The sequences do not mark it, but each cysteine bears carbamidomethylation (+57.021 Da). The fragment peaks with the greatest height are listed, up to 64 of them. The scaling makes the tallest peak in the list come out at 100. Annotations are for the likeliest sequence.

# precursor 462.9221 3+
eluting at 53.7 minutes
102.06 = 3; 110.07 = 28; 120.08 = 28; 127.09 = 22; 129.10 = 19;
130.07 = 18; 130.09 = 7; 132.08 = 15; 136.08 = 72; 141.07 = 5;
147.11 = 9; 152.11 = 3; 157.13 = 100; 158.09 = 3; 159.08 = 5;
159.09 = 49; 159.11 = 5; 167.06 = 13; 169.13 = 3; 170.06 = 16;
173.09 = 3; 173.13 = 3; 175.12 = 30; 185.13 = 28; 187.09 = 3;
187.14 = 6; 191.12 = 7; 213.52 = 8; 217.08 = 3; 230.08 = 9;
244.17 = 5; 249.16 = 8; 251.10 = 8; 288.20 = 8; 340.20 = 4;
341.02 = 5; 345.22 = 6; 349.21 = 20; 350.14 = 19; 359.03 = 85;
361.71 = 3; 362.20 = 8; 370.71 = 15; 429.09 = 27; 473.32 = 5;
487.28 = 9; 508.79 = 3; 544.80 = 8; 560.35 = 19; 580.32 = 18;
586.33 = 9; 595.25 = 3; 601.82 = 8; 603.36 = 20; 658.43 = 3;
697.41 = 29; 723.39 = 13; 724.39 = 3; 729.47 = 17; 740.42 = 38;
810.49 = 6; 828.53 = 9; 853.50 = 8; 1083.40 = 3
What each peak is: none
Candidate: no reliable match

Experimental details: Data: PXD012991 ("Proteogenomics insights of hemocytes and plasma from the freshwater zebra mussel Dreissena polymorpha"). The sample was prepared from Dreissena polymorpha. Digestion enzyme: trypsin. MS used: Q Exactive.